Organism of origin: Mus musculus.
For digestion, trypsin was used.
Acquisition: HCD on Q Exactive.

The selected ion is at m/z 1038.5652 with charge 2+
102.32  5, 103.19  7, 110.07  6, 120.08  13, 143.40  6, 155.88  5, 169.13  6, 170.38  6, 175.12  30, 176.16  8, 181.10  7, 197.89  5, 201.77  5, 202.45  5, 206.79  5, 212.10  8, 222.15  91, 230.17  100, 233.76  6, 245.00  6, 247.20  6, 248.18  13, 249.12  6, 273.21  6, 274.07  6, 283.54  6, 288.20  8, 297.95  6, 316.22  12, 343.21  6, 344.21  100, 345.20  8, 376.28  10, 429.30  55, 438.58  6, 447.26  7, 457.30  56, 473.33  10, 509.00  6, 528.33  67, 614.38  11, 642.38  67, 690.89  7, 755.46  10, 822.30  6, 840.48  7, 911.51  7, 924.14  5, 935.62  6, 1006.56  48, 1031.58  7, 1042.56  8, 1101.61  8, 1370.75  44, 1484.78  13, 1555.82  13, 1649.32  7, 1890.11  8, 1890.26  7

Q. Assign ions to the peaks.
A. y1 (175.12), y2 (288.20), b1 (344.21), b2 (457.30), b3 (528.33), b4 (642.38), b6 (840.48), b7 (911.51), b8 (1042.56), y10-CH4SO (1101.61), y13-CH4SO (1370.75), y14-CH4SO (1484.78), y15-CH4SO (1555.82), a1 (316.22), a2 (429.30), a4 (614.38), precursor-CH4SO^2+ (1006.56), internal-NP (212.10), tag ion (230.17)

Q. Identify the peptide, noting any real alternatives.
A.
1. (+229.16)-NIANPTAMLLSATNM(+15.99)LR (0.85)
2. (+229.16)-NIANPTAM(+15.99)LLSATNMLR (0.10)

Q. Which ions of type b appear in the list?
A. b1, b2, b3, b4, b6, b7 and b8.

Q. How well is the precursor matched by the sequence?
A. Compared with the calculated m/z (1038.5608), the error amounts to +4.2 ppm.